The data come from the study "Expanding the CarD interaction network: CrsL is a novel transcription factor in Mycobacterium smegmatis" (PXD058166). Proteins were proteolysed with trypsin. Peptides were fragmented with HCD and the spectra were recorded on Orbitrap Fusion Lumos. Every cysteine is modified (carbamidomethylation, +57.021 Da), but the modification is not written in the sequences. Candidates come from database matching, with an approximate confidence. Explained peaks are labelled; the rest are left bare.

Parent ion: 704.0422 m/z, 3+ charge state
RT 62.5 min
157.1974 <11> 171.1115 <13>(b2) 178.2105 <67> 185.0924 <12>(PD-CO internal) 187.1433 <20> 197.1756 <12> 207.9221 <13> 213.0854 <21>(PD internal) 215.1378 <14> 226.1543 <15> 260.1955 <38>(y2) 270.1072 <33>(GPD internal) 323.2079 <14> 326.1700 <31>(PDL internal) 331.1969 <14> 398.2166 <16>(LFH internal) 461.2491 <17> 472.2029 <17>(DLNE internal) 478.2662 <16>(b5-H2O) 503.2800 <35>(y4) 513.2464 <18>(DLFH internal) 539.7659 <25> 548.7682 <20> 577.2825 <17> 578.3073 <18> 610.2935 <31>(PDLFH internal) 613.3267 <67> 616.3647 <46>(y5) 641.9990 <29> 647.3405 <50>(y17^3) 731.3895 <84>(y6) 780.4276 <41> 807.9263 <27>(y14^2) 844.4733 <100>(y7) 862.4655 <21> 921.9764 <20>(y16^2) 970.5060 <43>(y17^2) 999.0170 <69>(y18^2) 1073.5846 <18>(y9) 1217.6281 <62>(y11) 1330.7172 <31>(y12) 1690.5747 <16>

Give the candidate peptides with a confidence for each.
LGPDLFHLGSTQLDLNELK
Estimated probability: 99%
Next best: -